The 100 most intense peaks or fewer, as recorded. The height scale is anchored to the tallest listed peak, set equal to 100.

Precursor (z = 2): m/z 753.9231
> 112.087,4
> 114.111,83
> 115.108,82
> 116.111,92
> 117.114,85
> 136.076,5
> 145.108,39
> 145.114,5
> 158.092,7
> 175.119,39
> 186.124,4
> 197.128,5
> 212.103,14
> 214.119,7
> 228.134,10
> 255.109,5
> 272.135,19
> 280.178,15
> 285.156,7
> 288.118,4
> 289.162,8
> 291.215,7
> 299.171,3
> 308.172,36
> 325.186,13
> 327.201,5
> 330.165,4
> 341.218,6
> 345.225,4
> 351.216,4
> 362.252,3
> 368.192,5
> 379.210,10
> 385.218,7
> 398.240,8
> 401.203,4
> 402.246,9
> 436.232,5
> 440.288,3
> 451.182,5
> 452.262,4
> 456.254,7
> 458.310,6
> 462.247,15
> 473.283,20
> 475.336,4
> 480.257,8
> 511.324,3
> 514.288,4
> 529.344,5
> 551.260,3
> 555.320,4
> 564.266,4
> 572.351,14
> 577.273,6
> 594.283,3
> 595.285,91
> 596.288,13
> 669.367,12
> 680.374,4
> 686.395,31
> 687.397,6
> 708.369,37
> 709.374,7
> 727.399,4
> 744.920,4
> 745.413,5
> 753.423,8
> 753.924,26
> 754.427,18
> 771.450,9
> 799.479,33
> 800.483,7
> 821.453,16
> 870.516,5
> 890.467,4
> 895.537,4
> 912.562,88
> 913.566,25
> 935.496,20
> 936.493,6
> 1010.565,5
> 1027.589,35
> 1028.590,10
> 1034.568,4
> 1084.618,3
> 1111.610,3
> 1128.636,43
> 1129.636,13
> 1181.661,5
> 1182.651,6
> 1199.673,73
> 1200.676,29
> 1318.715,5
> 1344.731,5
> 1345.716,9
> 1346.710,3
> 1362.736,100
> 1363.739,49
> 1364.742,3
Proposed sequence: [iTRAQ4plex]-YATDLLNVALNR (99%)
Modified residues: an iTRAQ 4-plex tag on the N-terminus
Formula: C64[13C]3H111N18[15N]O20
Mass error: -0.5 ppm
Bonds covered: 11 of 11
Measured neutral mass: 1505.832 Da
Stretches of unproven order: none
Marked peaks: immonium R-NH3 at 112.09 | reporter ion at 114.11 | reporter ion at 115.11 | reporter ion at 116.11 | reporter ion at 117.11 | immonium Y at 136.08 | tag ion at 145.11 | y(1)-NH3 at 158.09 | y(1) at 175.12 | internal NV-CO at 186.12 | internal NV at 214.12 | internal LN at 228.13 | y(2)-NH3 at 272.14 | a(1) at 280.18 | internal NVA at 285.16 | internal ATD at 288.12 | y(2) at 289.16 | internal ALN at 299.17 | b(1) at 308.17 | internal LNV at 327.20 | internal TDL at 330.17 | internal LLN at 341.22 | a(2) at 351.22 | b(2) at 379.21 | y(3)-NH3 at 385.22 | internal LNVA at 398.24 | internal ATDL at 401.20 | y(3) at 402.25 | internal LLNV at 440.29 | a(3) at 452.26 | y(4)-NH3 at 456.25 | b(3)-H2O at 462.25 | y(4) at 473.28 | b(3) at 480.26 | y(5)-NH3 at 555.32 | y(5) at 572.35 | b(4)-H2O at 577.27 | b(4) at 595.29 | b(4) iso1 at 596.29 | y(6)-NH3 at 669.37 | a(5) at 680.37 | y(6) at 686.40 | y(6) iso1 at 687.40 | b(5) at 708.37 | b(5) iso1 at 709.37 | prec-H2O++ at 744.92 | prec-NH3++ at 745.41 | prec++ at 753.92 | prec++ iso1 at 754.43 | y(7) at 799.48 | y(7) iso1 at 800.48 | b(6) at 821.45 | y(8)-NH3 at 895.54 | y(8) at 912.56 | y(8) iso1 at 913.57 | b(7) at 935.50 | b(7) iso1 at 936.49 | y(9)-NH3 at 1010.57 | y(9) at 1027.59 | y(9) iso1 at 1028.59 | b(8) at 1034.57 | y(10)-NH3 at 1111.61 | y(10) at 1128.64 | y(10) iso1 at 1129.64 | y(11)-H2O at 1181.66 | y(11)-NH3 at 1182.65 | y(11) at 1199.67 | y(11) iso1 at 1200.68

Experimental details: This sample is of Mus musculus origin. The sample: material: sperm; itraq mix: Cmtm4 knockout and wild type. Proteolysis was carried out with trypsin. Acquisition was done on Q Exactive.